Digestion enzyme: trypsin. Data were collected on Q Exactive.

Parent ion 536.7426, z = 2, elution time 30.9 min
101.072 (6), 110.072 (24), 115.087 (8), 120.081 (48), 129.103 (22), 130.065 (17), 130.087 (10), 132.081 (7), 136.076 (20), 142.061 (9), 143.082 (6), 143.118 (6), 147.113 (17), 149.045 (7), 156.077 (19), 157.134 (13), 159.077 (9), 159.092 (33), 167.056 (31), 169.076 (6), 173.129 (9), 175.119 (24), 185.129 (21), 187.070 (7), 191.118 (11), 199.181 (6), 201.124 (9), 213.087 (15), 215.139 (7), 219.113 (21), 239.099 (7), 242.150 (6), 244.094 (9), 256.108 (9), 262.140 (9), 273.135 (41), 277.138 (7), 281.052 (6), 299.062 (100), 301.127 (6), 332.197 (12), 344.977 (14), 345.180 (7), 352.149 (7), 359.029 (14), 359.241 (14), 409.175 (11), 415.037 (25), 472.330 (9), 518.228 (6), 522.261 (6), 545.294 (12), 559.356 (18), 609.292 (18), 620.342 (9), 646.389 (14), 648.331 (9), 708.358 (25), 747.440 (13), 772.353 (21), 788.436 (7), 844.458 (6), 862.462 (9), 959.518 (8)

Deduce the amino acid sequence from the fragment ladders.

Precursor m/z 536.7426 at 2+ works out to 1071.471 Da neutral mass.

y ladder as read from the C-terminus, with water plus a proton (19.018) as the base:
y1 147.113: +128.095 = K
y2 262.140: +115.027 = D
y3 409.175: +147.035 = M(+15.99)
y4 522.261: +113.086 = L/I
y5 609.292: +87.031 = S
y6 772.353: +163.061 = Y
What is left from the last y ion to MH+: 300.12 = a mass that would fit H + Y, or N + W

That gives [300.12]YSLM[Oxidation]DK; these steps do not settle the rest. Leu and Ile weigh the same, so both are written L.

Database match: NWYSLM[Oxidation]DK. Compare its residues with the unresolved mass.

Gap 300.12 -> NW (300.122)
Calculated mass 1071.470 Da; observed 1071.471 Da.

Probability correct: 99%
Annotation:
147.113	y1
262.140	y2
409.175	y3
522.261	y4
609.292	y5
772.353	y6
301.127	b2
129.103	y1-H2O
130.087	y1-NH3
345.180	y3-CH4SO
545.294	y5-CH4SO
708.358	y6-CH4SO
273.135	a2
136.076	Imm-Y
159.092	Imm-W